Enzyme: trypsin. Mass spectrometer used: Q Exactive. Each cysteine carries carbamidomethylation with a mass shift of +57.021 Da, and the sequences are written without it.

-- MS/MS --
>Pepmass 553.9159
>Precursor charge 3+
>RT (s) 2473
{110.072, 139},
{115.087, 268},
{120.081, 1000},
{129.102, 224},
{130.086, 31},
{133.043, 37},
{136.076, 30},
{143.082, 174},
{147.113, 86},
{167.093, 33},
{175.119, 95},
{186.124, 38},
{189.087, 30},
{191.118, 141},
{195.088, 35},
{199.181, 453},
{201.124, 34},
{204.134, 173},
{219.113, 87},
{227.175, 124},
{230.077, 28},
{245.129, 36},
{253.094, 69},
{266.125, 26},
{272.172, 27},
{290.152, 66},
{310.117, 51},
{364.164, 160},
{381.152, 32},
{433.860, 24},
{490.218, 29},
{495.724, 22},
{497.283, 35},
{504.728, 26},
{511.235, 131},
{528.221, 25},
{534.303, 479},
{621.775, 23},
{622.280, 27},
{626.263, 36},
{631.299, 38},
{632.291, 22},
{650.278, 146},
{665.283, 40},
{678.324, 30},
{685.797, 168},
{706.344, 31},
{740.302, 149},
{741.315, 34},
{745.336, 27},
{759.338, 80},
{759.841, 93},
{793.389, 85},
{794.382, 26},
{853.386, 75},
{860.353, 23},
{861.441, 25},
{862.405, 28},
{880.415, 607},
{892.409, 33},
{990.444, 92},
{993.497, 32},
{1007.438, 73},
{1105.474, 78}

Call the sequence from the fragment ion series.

The precursor is at m/z 553.9159, its charge is 3+, and its neutral mass is 1658.726 Da.

y ladder (C-terminus first), start = water + proton (19.018):
y1 147.113: +128.095 = K
y2 204.134: +57.021 = G
y3 364.164: +160.030 = C(+57.02)
y4 511.235: +147.071 = F
y5 626.263: +115.028 = D
y6 740.302: +114.039 = N
y7 853.386: +113.084 = L/I
y8 990.444: +137.058 = H
y9 1105.474: +115.030 = D
Between the last y ion and the whole peptide (MH+): 554.26 = unidentified residues

b fragments, read from the N-terminus, starting with one proton (1.007):
b2 143.082: +142.075 = possibly A + A
b3 290.152: +147.070 = F

From b 290.152, y 1105.474 and the neutral mass: 265.11 = a gap that fits H + Q (order open)

Combined: <142.075>F<265.11>DHLNDFCGK. These steps give only the mass of each gap. L = Leu or Ile.

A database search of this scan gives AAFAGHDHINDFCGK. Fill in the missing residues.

142.075 Da is AA, whose residues add up to 142.074.
265.11 Da is AGH, whose residues add up to 265.117.
Total: 1658.726 Da calculated, 1658.726 Da from the precursor.

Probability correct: 99%
Fragment matches: 110.072 = imm H, 115.087 = a2, 120.081 = imm F, 129.102 = y1-H2O, 130.086 = y1-NH3, 133.043 = imm C(cam), 143.082 = b2, 147.113 = y1, 167.093 = GH-CO internal, 186.124 = y2-H2O, 191.118 = AF-CO internal, 195.088 = GH internal, 204.134 = y2, 219.113 = AF internal, 230.077 = ND internal, 253.094 = HD internal, 266.125 = AGH internal, 290.152 = b3, 364.164 = y3, 381.152 = AGHD internal, 495.724 = y8++, 511.235 = y4, 621.775 = y10++, 622.280 = y10++ isotope, 626.263 = y5, 650.278 = y11++, 685.797 = y12++, 740.302 = y6, 759.338 = y13++, 759.841 = y13++ isotope, 853.386 = y7, 990.444 = y8, 1105.474 = y9